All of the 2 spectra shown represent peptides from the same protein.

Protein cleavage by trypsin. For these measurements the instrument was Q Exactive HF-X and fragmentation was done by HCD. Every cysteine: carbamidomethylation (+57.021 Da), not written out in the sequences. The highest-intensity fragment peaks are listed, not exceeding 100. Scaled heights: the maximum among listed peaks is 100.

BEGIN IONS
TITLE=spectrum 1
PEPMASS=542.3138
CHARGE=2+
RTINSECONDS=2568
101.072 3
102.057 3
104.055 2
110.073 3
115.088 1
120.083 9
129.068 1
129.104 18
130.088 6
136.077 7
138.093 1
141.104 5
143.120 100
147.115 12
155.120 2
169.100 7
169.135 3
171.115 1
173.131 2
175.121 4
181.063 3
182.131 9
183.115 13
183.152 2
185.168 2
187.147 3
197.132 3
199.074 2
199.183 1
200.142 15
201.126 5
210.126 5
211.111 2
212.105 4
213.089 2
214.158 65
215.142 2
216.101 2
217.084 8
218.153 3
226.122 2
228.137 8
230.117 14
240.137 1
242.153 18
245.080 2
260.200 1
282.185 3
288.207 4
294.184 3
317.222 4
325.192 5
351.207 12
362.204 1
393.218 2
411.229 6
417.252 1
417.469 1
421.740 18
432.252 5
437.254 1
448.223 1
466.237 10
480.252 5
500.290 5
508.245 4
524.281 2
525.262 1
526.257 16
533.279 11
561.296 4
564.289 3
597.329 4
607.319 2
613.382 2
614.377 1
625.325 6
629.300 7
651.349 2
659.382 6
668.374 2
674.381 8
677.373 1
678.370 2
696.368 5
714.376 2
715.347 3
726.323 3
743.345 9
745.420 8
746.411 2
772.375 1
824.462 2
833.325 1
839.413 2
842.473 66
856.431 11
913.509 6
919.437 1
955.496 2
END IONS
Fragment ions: 147.12 -> y1, 218.15 -> y2, 317.22 -> y3, 432.25 -> y4, 561.30 -> y5, 674.38 -> y6, 745.42 -> y7, 842.47 -> y8, 421.74 -> y8²⁺, 242.15 -> b2, 129.10 -> y1-H2O, 130.09 -> y1-NH3, 200.14 -> y2-H2O, 201.13 -> y2-NH3, 824.46 -> y8-H2O, 393.22 -> b4-NH3, 214.16 -> a2, 282.19 -> int. PAL, 411.23 -> int. PALE, 526.26 -> int. PALED, 625.33 -> int. PALEDV, 101.07 -> immonium Q, 102.06 -> immonium E
Peptide: LQPALEDVAK
Reliability: 0.99

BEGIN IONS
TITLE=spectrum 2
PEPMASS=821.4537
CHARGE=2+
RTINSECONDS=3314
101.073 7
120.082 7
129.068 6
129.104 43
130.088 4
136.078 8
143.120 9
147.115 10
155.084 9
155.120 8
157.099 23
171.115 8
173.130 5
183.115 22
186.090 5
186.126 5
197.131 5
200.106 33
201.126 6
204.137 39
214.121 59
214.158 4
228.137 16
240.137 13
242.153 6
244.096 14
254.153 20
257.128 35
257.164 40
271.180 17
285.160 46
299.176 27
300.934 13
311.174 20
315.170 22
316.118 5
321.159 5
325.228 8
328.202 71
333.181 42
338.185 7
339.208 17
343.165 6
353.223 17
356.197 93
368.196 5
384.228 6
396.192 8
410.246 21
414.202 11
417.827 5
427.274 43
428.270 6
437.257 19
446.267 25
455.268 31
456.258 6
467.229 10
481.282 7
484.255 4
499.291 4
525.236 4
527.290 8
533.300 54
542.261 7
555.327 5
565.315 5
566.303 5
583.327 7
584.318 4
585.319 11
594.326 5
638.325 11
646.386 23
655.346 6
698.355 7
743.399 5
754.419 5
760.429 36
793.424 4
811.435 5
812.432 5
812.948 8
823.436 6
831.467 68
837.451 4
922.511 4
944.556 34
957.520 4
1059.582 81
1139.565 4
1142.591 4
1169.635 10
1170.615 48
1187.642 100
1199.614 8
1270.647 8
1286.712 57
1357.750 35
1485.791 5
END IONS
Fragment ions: 147.12 -> y1, 204.14 -> y2, 333.18 -> y3, 446.27 -> y4, 533.30 -> y5, 646.39 -> y6, 760.43 -> y7, 831.47 -> y8, 944.56 -> y9, 1059.58 -> y10, 1187.64 -> y11, 594.33 -> y11²⁺, 1286.71 -> y12, 1357.75 -> y13, 157.10 -> b2, 214.12 -> b3, 285.16 -> b4, 356.20 -> b5, 455.27 -> b6, 583.33 -> b7, 698.36 -> b8, 811.44 -> b9, 130.09 -> y1-NH3, 315.17 -> y3-H2O, 1169.64 -> y11-H2O, 1170.62 -> y11-NH3, 585.32 -> y11-H2O²⁺, 338.19 -> b5-H2O, 437.26 -> b6-H2O, 565.32 -> b7-H2O, 566.30 -> b7-NH3, 793.42 -> b9-H2O, 129.10 -> a2, 186.13 -> a3, 257.16 -> a4, 328.20 -> a5, 427.27 -> a6, 812.95 -> prec-NH3²⁺, 129.07 -> int. GA, 143.12 -> int. AV-CO, 171.12 -> int. AV, 173.13 -> int. LS-CO, 183.12 -> int. LS-H2O, 186.09 -> int. AN, 200.11 -> int. GAA, 201.13 -> int. LS, 228.14 -> int. VQ, 242.15 -> int. AAV, 244.10 -> int. QD, 299.18 -> int. AVQ, 343.17 -> int. VQD, 414.20 -> int. AVQD, 101.07 -> immonium Q
Peptide: GVGAAVQDIANLSIEGK
Reliability: 0.99

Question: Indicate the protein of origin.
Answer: BMP family protein (RAK27_09345, A0AAW9JQV6, Carnobacterium maltaromaticum).

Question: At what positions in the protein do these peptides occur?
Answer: LQPALEDVAK (114-123), GVGAAVQDIANLSIEGK (285-301).

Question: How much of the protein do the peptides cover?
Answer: Coverage = 27/354 residues = 8%.